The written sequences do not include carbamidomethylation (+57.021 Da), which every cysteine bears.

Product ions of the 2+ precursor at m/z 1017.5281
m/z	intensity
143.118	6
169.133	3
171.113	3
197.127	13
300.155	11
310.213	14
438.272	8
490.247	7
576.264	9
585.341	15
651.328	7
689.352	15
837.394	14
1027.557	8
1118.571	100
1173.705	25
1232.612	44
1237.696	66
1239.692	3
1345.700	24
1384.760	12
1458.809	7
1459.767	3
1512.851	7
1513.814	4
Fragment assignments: 651.328 (y5), 837.394 (y7), 1118.571 (y10), 1232.612 (y11), 1345.700 (y12), 1458.809 (y13), 171.113 (b2), 300.155 (b3), 576.264 (b5), 689.352 (b6), 143.118 (a2), 438.272 (internal-LLNP)
Sequence: GIEFELLNPALADFDLEK, probability 90%
Elemental formula: C94H144N20O30; Precursor mass error: +2.9 ppm; Backbone bonds with an ion: 8 of 17; From protein: Ribonucleoside-diphosphate reductase (nrdA, Q88NM8); Protein positions: 265-282; Observed mass: 2033.042 Da; Order taken from the database: G1-I2, F4-E5, P9-L11, A12-D13, F14-K18
Probable second peptide in the scan: LVPVLGAFPLPVEVIPM(ox)AR [z=2] - 310.213 (b3), 490.247 (y4), 1027.557 (y9), 1237.696 (y11), 1384.760 (y12)

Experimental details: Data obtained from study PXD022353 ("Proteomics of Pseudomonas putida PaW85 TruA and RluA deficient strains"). The sample derives from Pseudomonas putida KT2440. Sample details: strain: PaW85 (KT2440 isogenic); material: whole cells; genotype: rluA deletion; medium: M9 glucose + casamino acids; time: mid-log phase. The proteins had been digested by trypsin. MS/MS acquired on LTQ Orbitrap XL.